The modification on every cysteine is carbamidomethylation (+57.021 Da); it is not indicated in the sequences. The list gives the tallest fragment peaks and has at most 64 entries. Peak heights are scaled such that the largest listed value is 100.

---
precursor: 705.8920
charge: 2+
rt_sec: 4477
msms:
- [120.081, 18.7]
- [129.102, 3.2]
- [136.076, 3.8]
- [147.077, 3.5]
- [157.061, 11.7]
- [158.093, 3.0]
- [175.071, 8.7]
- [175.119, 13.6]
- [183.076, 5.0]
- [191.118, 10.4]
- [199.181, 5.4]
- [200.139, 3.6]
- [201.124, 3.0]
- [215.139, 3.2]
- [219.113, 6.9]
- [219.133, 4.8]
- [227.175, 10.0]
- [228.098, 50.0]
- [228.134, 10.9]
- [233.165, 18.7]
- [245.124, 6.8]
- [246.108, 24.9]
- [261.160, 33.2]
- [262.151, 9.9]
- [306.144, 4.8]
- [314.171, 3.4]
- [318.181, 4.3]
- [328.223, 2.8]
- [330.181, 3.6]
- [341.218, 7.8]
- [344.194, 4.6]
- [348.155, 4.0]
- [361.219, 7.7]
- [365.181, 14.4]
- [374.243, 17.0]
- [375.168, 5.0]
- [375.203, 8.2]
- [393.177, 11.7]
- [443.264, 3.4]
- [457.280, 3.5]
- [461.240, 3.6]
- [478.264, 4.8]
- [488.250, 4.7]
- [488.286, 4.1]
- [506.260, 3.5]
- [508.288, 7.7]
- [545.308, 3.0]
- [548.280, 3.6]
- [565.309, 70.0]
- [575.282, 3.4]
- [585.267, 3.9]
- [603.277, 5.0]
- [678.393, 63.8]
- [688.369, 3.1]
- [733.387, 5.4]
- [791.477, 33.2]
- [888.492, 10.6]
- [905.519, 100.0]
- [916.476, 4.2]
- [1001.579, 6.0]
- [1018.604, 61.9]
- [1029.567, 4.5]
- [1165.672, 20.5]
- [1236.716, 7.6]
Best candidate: SSAFLNLIGFVSR (99%)
Mods: none; Formula: C65H103N17O18; Theoretical neutral mass: 1409.7667 Da; Explained intensity: 89%; Backbone bonds with an ion: 11 of 12; Protein: Biliverdin reductase A (BLVRA, P53004); Species: Homo sapiens; Order not fixed by the main ion series: none
Interpreted peaks: 175.12 (y1); 262.15 (y2); 361.22 (y3); 508.29 (y4); 565.31 (y5); 678.39 (y6); 791.48 (y7); 905.52 (y8); 1018.60 (y9); 1165.67 (y10); 1236.72 (y11); 175.07 (b2); 246.11 (b3); 393.18 (b4); 506.26 (b5); 733.39 (b7); 158.09 (y1-NH3); 245.12 (y2-NH3); 344.19 (y3-NH3); 548.28 (y5-NH3); 888.49 (y8-NH3); 1001.58 (y9-NH3); 157.06 (b2-H2O); 228.10 (b3-H2O); 375.17 (b4-H2O); 488.25 (b5-H2O); 603.28 (b6-NH3); 147.08 (a2); 365.18 (a4); 478.26 (a5); 191.12 (internal AF-CO); 199.18 (internal LI-CO); 200.14 (internal LN-CO); 219.11 (internal AF); 227.18 (internal LI); 228.13 (internal LN); 233.17 (internal FL-CO); 261.16 (internal FL); 306.14 (internal SAF); 318.18 (internal IGF); 341.22 (internal LNL); 375.20 (internal FLN); 488.29 (internal FLNL); 120.08 (imm(F))

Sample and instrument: The biological source of the sample is Homo sapiens. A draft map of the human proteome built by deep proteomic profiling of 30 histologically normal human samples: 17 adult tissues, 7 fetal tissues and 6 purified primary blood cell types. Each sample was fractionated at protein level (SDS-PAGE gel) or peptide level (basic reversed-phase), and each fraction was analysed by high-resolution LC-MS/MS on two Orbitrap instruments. Conditions of this sample: clinical group: histologically normal; time: adult; material: CD4+ T cells; extract: basic reversed-phase peptide fractionation; method: basic reversed-phase fractionation, LTQ Orbitrap Elite; fraction: 04. Fragmentation method: HCD.